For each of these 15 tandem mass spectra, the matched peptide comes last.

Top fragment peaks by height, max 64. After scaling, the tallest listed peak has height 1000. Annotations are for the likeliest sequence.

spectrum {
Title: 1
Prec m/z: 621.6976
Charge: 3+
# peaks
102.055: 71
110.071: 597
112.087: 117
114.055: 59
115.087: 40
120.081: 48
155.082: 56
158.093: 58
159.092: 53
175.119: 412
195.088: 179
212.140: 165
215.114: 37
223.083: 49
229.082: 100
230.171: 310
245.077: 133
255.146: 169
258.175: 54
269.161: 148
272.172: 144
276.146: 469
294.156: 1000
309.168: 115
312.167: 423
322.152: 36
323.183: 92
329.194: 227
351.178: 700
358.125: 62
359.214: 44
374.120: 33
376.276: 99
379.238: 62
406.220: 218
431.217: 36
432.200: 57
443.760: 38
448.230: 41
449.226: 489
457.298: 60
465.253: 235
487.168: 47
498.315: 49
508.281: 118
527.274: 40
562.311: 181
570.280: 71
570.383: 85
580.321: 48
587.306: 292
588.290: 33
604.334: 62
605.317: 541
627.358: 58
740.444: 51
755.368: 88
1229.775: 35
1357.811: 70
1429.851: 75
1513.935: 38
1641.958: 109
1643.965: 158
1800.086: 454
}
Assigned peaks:
ion	m/z
immonium E	102.055
immonium R-NH3	112.087
y1-NH3	158.093
y1	175.119
tag ion	230.171
y2	322.152
b1	359.214
b8	1357.811
Peptide: [TMT6plex]-ELTVQK[TMT6plex]AEALM[Oxidation]R
Match confidence: very likely

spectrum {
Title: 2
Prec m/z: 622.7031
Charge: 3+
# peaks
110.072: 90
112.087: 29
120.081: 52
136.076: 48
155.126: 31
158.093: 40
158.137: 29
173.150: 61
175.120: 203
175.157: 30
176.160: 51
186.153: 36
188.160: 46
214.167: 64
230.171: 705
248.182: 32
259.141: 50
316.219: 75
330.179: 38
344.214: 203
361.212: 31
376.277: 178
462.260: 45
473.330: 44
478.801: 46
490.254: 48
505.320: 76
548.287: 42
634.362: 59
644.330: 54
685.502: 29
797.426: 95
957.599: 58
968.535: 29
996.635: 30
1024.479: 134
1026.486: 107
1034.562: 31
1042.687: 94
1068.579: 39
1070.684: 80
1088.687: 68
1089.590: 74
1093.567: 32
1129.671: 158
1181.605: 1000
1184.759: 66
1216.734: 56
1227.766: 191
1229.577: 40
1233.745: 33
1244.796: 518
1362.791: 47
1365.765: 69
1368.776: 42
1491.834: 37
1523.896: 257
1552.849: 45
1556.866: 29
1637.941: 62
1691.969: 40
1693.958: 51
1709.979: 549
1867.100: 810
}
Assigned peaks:
ion	m/z
immonium Y	136.076
tag ion	230.171
a1	316.219
b1	344.214
y1	376.277
b5^2	478.801
y2	505.320
y3	634.362
y4	797.426
y7	1068.579
Peptide: [TMT6plex]-NPK[TMT6plex]TGIYEEK[TMT6plex]
Match confidence: very likely

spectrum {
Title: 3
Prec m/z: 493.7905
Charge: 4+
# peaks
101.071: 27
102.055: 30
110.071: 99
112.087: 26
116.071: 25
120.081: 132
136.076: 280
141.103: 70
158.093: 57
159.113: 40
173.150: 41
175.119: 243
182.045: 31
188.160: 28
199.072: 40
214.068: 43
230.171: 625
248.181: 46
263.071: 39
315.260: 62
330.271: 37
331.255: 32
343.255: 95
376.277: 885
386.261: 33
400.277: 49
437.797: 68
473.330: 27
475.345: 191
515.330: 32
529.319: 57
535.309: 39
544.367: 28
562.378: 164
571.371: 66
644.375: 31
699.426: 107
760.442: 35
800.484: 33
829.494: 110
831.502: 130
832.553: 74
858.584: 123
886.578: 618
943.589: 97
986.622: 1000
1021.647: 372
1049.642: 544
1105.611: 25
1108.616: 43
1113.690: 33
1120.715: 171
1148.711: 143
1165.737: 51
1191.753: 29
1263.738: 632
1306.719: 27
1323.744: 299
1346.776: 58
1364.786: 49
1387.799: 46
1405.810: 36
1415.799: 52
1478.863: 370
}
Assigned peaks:
ion	m/z
immonium E	102.055
immonium Y	136.076
tag ion	230.171
int. DM[Oxidation]	263.071
a1	315.260
b1	343.255
y1	376.277
b2	400.277
y2	475.345
b3	529.319
y3-H2O	544.367
y3	562.378
y5-CH4SO	760.442
a4	858.584
b4	886.578
a5	1021.647
b5	1049.642
a6	1120.715
b6	1148.711
b7	1263.738
b8-CH4SO	1346.776
Peptide: [TMT6plex]-IGEK[TMT6plex]YVDM[Oxidation]SVK[TMT6plex]
Match confidence: near certain

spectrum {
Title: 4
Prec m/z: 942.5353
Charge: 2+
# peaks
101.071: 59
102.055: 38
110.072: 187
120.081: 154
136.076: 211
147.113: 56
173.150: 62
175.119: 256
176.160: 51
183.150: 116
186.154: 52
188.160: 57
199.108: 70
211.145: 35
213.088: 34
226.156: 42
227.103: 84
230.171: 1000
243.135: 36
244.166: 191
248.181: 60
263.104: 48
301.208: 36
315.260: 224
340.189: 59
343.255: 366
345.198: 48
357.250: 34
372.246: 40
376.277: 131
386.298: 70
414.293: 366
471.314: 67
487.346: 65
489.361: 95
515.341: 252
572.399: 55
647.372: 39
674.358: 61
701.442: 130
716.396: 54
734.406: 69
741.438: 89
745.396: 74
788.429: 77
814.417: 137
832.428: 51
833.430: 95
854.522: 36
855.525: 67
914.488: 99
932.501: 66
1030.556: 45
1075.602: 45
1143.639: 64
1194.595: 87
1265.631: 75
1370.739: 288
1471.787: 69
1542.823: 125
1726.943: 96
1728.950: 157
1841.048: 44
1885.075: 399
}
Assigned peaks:
ion	m/z
immonium Q	101.071
immonium E	102.055
y1	175.119
tag ion	230.171
a1	315.260
int. PEL	340.189
b1	343.255
a2	386.298
b2	414.293
a3	487.346
b3	515.341
b5	741.438
y7	788.429
b6	854.522
y9	1030.556
y10	1143.639
Peptide: [TMT6plex]-LATPELLETAQALER
Match confidence: near certain

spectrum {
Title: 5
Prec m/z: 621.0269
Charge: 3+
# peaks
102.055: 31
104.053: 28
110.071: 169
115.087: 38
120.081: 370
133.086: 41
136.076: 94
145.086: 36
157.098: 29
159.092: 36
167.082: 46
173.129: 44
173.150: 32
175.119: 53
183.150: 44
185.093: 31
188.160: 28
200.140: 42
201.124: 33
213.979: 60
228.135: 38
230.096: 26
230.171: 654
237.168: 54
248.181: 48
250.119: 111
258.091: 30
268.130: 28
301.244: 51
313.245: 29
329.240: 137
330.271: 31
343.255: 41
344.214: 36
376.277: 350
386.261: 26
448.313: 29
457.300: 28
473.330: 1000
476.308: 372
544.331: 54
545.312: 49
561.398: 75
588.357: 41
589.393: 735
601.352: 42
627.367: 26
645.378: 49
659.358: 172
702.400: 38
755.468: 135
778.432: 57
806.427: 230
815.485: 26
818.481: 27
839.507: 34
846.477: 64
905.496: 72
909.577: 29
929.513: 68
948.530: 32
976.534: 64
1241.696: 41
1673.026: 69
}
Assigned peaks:
ion	m/z
immonium F	120.081
int. TV-CO	173.129
int. NL-CO	200.140
int. TV	201.124
int. NL	228.135
int. PC[Carbamidomethyl]-CO	230.096
tag ion	230.171
y2^2	237.168
int. PC[Carbamidomethyl]	258.091
a1	301.244
b1	329.240
y1	376.277
a2	448.313
y2	473.330
b2	476.308
a3	561.398
y3	588.357
b3	589.393
y5	815.485
a5	818.481
b5	846.477
b6-H2O	929.513
Peptide: [TMT6plex]-VFLPC[Carbamidomethyl]TVNLDPK[TMT6plex]
Match confidence: near certain

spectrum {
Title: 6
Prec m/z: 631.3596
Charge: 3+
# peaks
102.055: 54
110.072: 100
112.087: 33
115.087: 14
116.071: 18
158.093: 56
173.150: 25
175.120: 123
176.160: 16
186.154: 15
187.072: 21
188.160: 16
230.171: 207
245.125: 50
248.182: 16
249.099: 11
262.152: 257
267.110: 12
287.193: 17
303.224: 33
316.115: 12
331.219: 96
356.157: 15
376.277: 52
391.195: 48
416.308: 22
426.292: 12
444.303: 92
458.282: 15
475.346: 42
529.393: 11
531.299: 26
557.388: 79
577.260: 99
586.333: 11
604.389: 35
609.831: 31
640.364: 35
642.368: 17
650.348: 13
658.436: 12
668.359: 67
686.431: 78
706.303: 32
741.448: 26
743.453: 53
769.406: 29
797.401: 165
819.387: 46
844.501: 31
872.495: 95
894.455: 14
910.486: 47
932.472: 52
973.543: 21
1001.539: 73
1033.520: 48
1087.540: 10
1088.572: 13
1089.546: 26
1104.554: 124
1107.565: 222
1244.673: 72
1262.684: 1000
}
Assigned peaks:
ion	m/z
immonium E	102.055
immonium H	110.072
tag ion	230.171
y1	376.277
y2	475.346
b3	531.299
y3	604.389
a4	640.364
b4-H2O	650.348
b4	668.359
y4	741.448
a5	769.406
b5	797.401
b6	910.486
Peptide: [TMT6plex]-DVSHEIIQHEVK[TMT6plex]
Match confidence: very likely

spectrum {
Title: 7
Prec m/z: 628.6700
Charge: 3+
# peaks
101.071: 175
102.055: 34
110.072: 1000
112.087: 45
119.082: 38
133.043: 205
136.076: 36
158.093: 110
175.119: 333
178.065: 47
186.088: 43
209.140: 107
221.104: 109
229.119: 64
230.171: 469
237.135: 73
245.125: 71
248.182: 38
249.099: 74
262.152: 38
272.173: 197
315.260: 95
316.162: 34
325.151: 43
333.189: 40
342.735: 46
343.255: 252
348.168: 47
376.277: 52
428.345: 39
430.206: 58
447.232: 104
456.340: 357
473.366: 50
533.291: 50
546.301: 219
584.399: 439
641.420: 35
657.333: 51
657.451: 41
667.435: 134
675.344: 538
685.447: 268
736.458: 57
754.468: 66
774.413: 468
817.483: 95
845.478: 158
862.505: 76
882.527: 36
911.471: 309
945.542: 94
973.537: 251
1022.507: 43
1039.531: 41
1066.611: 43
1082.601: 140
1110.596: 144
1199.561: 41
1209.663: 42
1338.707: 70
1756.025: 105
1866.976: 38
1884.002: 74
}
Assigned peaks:
ion	m/z
immonium Q	101.071
immonium E	102.055
immonium H	110.072
immonium R-NH3	112.087
immonium C(cam)	133.043
y1-NH3	158.093
y1	175.119
int. NA	186.088
int. HV-CO	209.140
int. VE	229.119
tag ion	230.171
int. HV	237.135
y2-NH3	245.125
y2	262.152
a1	315.260
y3-NH3	316.162
y3	333.189
b1	343.255
a2	428.345
y4-NH3	430.206
y4	447.232
b2	456.340
y5	546.301
b3	584.399
y6-H2O	657.333
a4	657.451
b4-H2O	667.435
y6	675.344
b4	685.447
y7	774.413
a5	817.483
b5	845.478
y8	911.471
a6	945.542
b6	973.537
y9-NH3	1022.507
y9	1039.531
a7	1082.601
b7	1110.596
y10	1199.561
b8	1209.663
b9	1338.707
precursor	1884.002
Peptide: [TMT6plex]-LIQTC[Carbamidomethyl]QHVEVNASR
Match confidence: near certain

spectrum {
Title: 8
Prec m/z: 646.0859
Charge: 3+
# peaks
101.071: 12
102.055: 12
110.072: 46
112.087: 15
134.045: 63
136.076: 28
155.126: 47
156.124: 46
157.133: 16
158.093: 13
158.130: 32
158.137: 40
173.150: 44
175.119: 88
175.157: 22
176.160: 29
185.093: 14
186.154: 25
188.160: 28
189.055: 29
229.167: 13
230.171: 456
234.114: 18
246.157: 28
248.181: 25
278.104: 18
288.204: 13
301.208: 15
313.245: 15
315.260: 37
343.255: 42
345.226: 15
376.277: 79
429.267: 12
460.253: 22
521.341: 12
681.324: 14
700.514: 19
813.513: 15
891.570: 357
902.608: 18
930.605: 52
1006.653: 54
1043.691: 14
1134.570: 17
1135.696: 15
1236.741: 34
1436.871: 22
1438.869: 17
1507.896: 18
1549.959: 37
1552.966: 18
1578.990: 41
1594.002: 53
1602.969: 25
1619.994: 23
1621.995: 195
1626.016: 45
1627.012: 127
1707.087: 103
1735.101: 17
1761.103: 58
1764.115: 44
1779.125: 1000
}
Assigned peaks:
ion	m/z
immonium E	102.055
tag ion	230.171
a1	315.260
b1	343.255
y1	376.277
b2	700.514
a4	902.608
b4	930.605
y4	1006.653
b5	1043.691
y5	1135.696
y6	1236.741
y7	1594.002
Peptide: [TMT6plex]-IK[TMT6plex]TELC[Carbamidomethyl]K[TMT6plex]K[TMT6plex]
Match confidence: very likely

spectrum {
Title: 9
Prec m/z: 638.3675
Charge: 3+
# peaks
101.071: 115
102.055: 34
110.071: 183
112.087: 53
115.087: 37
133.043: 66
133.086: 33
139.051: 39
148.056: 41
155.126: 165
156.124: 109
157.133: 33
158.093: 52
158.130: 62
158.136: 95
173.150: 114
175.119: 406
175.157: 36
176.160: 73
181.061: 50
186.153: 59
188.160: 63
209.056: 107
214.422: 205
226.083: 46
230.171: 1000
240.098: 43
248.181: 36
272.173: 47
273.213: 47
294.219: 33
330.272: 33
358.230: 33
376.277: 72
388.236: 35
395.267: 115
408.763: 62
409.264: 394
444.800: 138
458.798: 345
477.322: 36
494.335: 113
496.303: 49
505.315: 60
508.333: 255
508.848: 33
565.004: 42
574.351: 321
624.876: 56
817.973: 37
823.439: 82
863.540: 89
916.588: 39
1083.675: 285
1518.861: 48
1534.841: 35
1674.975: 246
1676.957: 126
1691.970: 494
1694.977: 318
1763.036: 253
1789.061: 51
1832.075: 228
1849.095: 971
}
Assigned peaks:
ion	m/z
immonium Q	101.071
immonium E	102.055
immonium R-NH3	112.087
y1-NH3	158.093
y1	175.119
tag ion	230.171
b1^2	294.219
y4^2	388.236
b4^2	496.303
b3	863.540
b8-CH4SO	1674.975
Peptide: [TMT6plex]-K[TMT6plex]FEQM[Oxidation]K[TMT6plex]QDR
Match confidence: very likely

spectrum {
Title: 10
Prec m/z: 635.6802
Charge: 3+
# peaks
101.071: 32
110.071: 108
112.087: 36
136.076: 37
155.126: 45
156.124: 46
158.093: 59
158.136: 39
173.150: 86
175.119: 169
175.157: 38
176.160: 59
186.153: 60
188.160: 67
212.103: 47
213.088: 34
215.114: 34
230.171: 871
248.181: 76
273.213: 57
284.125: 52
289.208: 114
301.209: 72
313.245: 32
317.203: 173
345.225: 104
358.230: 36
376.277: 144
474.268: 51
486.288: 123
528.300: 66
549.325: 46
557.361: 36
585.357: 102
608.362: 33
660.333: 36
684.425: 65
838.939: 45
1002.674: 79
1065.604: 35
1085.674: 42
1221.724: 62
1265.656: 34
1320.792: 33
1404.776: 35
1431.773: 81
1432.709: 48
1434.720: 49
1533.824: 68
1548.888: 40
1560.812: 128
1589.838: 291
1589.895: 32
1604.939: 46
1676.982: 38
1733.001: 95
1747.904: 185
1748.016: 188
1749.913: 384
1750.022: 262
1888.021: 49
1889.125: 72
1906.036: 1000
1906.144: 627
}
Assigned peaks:
ion	m/z
immonium R-NH3	112.087
y1-NH3	158.093
y1	175.119
y2-NH3	215.114
tag ion	230.171
a1	289.208
b1	317.203
y3	345.225
y4	474.268
b3	528.300
y6	660.333
b6	1085.674
b9	1431.773
b10	1560.812
Peptide: [TMT6plex]-SPNLSK[TMT6plex]C[Carbamidomethyl]GEELGR
Match confidence: very likely

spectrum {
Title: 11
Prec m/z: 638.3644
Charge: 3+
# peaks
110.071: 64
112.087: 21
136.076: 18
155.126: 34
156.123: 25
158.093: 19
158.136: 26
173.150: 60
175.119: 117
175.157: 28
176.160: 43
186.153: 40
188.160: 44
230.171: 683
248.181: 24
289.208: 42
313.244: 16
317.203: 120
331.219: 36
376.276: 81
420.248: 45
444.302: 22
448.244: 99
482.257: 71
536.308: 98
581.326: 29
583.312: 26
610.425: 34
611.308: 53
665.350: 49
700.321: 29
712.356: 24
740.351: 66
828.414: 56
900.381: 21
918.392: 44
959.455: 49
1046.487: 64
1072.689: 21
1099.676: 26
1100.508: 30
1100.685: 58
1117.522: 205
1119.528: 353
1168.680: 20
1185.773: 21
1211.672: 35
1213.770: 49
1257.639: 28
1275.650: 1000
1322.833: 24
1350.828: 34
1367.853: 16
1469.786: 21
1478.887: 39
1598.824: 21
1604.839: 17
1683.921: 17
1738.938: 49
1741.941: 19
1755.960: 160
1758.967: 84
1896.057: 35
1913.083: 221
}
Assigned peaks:
ion	m/z
immonium H	110.071
immonium R-NH3	112.087
y1-NH3	158.093
y1	175.119
tag ion	230.171
b1	331.219
b2	444.302
y5	700.321
a6	1072.689
b6	1100.685
a7	1185.773
b7	1213.770
a8	1322.833
b8	1350.828
y10	1469.786
b9	1478.887
precursor	1913.083
Peptide: [TMT6plex]-TLANNK[TMT6plex]LHQMER
Match confidence: very likely

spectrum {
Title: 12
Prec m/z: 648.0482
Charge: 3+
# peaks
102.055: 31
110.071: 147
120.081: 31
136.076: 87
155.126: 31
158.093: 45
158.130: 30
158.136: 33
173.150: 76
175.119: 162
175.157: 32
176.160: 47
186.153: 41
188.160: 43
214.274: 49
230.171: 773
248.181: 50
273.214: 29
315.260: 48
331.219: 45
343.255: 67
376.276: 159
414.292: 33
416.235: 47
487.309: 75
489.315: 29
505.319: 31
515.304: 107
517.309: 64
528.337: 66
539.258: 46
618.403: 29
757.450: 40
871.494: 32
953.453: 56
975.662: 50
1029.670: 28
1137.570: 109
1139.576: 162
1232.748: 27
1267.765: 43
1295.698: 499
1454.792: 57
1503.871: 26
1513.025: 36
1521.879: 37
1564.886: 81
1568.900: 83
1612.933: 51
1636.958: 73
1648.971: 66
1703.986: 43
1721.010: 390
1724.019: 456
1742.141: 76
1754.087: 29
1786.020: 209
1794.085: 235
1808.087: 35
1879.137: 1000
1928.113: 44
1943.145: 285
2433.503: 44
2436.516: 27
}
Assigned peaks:
ion	m/z
immonium E	102.055
immonium Y	136.076
tag ion	230.171
y1	376.276
y2-H2O	487.309
y2	505.319
y3	618.403
y4	975.662
y6	1267.765
Peptide: [Acetyl]-M[Oxidation]QK[TMT6plex]YEK[TMT6plex]LEK[TMT6plex]
Match confidence: very likely

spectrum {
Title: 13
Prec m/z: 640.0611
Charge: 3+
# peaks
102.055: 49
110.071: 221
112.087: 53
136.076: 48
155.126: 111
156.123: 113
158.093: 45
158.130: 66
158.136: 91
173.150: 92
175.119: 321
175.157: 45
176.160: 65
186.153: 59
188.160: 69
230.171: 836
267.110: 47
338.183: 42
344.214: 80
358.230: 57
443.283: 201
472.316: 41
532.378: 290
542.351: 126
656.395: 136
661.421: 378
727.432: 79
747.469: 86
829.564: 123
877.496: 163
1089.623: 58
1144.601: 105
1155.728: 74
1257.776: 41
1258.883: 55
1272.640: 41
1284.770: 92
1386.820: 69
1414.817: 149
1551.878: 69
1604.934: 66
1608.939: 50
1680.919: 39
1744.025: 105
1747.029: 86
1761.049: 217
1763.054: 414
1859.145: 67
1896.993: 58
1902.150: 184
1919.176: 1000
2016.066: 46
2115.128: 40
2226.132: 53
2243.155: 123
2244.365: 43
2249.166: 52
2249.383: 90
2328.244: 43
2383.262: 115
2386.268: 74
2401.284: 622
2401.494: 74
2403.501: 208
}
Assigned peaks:
ion	m/z
immonium E	102.055
immonium R-NH3	112.087
y1-NH3	158.093
y1	175.119
tag ion	230.171
y2	532.378
y4	747.469
b3	829.564
y7	1089.623
Peptide: [TMT6plex]-IK[TMT6plex]EVNETNK[TMT6plex]R
Match confidence: very likely

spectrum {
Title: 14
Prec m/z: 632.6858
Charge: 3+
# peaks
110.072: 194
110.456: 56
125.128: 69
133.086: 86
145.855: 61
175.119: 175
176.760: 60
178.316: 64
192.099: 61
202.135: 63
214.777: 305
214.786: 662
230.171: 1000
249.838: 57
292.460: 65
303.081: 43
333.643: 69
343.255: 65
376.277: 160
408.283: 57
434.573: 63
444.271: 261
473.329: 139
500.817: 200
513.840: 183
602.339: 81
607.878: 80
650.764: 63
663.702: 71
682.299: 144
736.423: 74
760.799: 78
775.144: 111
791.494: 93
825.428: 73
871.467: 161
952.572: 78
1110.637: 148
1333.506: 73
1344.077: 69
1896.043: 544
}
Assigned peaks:
ion	m/z
y1	175.119
tag ion	230.171
b4^2	444.271
b5^2	500.817
b7^2	607.878
y5	682.299
b9^2	736.423
precursor	1896.043
Peptide: [TMT6plex]-GQK[TMT6plex]DLLTPC[Carbamidomethyl]YSR
Match confidence: very likely

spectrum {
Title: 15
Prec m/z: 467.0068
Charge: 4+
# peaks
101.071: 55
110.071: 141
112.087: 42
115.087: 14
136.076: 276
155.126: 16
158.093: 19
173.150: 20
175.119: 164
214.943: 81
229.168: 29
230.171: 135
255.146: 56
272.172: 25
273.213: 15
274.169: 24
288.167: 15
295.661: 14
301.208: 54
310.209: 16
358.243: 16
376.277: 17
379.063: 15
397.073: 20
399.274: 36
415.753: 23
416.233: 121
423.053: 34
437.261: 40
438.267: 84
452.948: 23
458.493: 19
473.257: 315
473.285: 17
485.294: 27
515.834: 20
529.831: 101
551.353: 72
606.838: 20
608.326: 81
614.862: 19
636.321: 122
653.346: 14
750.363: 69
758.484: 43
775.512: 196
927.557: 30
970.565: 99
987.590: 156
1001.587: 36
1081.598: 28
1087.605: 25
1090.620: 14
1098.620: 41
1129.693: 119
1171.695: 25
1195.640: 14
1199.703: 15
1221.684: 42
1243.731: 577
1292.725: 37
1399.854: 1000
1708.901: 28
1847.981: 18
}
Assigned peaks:
ion	m/z
immonium Q	101.071
immonium R-NH3	112.087
immonium Y	136.076
y1-NH3	158.093
y1	175.119
tag ion	230.171
a1	273.213
b1	301.208
b2	416.233
y5-NH3^2	437.261
b3	473.257
y6-H2O^2	485.294
y8-NH3^2	606.838
a4	608.326
b4	636.321
b5	750.363
y4-NH3	758.484
y4	775.512
y6-NH3	970.565
y6	987.590
y7-NH3	1098.620
Peptide: [TMT6plex]-ADGYNQPDSK[TMT6plex]RR
Match confidence: near certain

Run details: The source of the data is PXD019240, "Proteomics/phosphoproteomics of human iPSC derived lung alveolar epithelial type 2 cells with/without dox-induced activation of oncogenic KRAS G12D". The analysed material came from Homo sapiens. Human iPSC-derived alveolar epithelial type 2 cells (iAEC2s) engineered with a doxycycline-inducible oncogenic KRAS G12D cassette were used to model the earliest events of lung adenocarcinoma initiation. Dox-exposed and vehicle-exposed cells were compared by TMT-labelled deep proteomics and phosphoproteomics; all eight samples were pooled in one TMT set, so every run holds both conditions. Cleavage enzyme: trypsin. Measured on Q Exactive HF-X. Fragments with a clear isotope pattern were recalculated as singly charged ions.